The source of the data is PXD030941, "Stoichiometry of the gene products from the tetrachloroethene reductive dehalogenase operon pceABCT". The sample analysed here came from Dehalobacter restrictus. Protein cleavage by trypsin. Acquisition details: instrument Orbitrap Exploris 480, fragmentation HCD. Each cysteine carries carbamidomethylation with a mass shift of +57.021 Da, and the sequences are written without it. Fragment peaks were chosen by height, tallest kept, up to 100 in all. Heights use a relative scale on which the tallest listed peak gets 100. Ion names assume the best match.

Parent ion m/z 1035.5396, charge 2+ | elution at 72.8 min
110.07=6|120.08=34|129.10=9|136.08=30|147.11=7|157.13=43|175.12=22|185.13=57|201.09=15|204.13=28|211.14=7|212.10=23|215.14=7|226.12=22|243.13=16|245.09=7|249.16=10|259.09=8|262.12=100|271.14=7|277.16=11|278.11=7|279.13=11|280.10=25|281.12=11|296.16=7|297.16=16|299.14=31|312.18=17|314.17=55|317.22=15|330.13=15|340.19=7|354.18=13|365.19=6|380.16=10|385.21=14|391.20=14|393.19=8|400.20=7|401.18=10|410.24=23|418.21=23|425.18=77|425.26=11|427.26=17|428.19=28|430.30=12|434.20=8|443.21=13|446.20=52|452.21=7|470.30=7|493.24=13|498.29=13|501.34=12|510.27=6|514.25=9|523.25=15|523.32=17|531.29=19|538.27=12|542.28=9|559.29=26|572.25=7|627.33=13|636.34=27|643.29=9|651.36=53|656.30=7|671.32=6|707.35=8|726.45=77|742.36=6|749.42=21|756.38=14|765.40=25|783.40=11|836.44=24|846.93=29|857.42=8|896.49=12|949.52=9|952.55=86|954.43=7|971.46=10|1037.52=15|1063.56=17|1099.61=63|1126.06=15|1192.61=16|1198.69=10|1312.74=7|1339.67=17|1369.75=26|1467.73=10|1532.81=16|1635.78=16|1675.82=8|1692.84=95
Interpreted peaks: {"y1": 147.11, "y2": 204.13, "y3": 317.22, "y4": 430.30, "y5": 501.34, "y7": 726.45, "y9": 952.55, "y10": 1099.61, "y11": 1198.69, "y12": 1312.74, "y13": 1369.75, "y14": 1532.81, "b2": 262.12, "b3": 425.18, "b4": 538.27, "b8": 971.46, "y1-H2O": 129.10, "b2-NH3": 245.09, "b8-NH3": 954.43, "a4": 510.27, "GNV internal": 271.14, "PQA internal": 297.16, "NYL internal": 391.20, "PQAL internal": 410.24, "GNVF internal": 418.21, "YGNV internal": 434.20, "PEPQ internal": 452.21, "PEPQA internal": 523.25, "PQALI internal": 523.32, "PEPQAL internal": 636.34, "imm. F": 120.08, "imm. Y": 136.08}
Suggested sequence: FNYLYGNVFPEPQALIGK (high, 99%)
PTMs: none
Error: +1.2 ppm
Cleavages seen: 14 of 17
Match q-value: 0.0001
Organism: Dehalobacter restrictus
Residues whose order the peaks leave open: F1-N2, P10-E11, P12-Q13